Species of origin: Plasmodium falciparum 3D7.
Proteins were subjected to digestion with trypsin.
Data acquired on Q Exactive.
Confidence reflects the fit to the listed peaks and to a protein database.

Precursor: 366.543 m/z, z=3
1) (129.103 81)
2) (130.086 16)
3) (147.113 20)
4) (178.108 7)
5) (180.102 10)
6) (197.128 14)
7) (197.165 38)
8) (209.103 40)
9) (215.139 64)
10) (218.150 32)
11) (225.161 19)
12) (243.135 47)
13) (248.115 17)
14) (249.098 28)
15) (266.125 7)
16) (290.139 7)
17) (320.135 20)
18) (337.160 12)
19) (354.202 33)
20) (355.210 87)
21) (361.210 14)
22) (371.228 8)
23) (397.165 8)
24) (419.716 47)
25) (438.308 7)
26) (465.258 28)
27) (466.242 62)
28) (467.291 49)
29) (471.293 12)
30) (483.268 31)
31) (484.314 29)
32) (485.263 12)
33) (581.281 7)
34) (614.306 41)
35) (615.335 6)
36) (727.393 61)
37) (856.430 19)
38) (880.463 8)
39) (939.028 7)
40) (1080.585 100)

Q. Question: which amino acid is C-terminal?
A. Lysine (K).

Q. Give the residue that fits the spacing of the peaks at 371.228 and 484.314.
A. Gap: 113.086 | Match: leucine or isoleucine (L/I) | Residue mass: 113.084

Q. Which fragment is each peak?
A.
147.11 y1
218.15 y2
355.21 y3
178.11 y3++
483.27 y4
614.31 y5
727.39 y6
243.14 y6+++
856.43 y7
485.26 y8++
371.23 b3
484.31 b4
880.46 b7
129.10 y1-H2O
130.09 y1-NH3
465.26 y4-H2O
466.24 y4-NH3
419.72 y7-H2O++
225.16 b2-NH3
354.20 b3-NH3
467.29 b4-NH3
209.10 int HA
266.13 int QH
337.16 int QHA
397.17 int MQH

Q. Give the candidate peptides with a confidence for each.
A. KIELMQHAK 99%